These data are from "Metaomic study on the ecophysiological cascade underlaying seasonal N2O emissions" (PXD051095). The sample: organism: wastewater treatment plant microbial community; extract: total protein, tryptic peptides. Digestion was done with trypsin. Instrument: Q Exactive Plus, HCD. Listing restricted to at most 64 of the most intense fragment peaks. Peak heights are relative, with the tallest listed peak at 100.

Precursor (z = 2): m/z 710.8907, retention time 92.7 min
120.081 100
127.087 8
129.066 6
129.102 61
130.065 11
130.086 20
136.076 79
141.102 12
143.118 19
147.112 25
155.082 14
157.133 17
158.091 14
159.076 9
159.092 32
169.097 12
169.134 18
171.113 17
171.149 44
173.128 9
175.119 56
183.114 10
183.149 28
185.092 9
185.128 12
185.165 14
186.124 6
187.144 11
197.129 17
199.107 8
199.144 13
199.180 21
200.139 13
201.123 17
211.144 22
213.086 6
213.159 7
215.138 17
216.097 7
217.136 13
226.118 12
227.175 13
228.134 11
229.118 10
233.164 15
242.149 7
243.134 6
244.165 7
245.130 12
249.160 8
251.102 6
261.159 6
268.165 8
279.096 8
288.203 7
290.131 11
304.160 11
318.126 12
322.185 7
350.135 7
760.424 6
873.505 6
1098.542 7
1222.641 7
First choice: VVYDALTLIEER
Confidence: 90%
Also possible: none in contention
Formula: C64H105N15O21
Precursor error: +4.2 ppm
Cleavages seen: 5 of 11
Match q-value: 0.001
Source protein: Small ribosomal subunit protein uS7 (rpsG, R4YXW0)
Measured neutral mass: 1419.767 Da
Matched peaks: 175.119 -> y1 | 304.160 -> y2 | 760.424 -> y6 | 873.505 -> y7 | 1222.641 -> y10 | 199.144 -> b2 | 158.091 -> y1-NH3 | 171.149 -> a2 | 350.135 -> internal YDA | 136.076 -> imm Y